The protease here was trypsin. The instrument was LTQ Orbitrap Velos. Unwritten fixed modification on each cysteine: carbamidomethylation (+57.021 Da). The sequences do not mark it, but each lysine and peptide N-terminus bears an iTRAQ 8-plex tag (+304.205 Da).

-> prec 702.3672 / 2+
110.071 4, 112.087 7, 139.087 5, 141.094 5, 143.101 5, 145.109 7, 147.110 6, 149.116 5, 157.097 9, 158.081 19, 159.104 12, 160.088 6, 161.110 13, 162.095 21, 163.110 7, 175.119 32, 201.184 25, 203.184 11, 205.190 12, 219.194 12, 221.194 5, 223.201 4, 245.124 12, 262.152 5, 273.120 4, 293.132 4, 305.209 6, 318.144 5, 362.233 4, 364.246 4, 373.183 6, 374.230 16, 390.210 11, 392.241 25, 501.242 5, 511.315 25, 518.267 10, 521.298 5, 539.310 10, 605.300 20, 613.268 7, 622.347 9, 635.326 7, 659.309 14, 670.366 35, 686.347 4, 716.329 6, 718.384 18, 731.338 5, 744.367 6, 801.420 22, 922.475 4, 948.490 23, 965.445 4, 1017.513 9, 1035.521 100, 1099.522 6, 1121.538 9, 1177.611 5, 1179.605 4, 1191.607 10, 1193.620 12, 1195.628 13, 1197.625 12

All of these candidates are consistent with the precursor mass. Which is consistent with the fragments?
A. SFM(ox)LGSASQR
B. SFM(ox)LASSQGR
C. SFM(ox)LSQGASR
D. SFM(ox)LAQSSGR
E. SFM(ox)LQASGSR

C - SFM(ox)LSQGASR. How many b and y ions does each candidate match? 7 for A, 6 for B, 9 for C, 6 for D and 7 for E.

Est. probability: 99%
Identified fragments:
y1: 175.119
y2: 262.152
y4: 390.210
y5: 518.267
y6: 605.300
y7: 718.384
b1: 392.241
b2: 539.310
b3: 686.347
y2-NH3: 245.124
y4-NH3: 373.183
y5-NH3: 501.242
y8-CH4SO: 801.420
y9-CH4SO: 948.490
b2-H2O: 521.298
b3-CH4SO: 622.347
a1: 364.246
a2: 511.315
precursor-CH4SO²⁺: 670.366
internal-SQG: 273.120
Imm-R-NH3: 112.087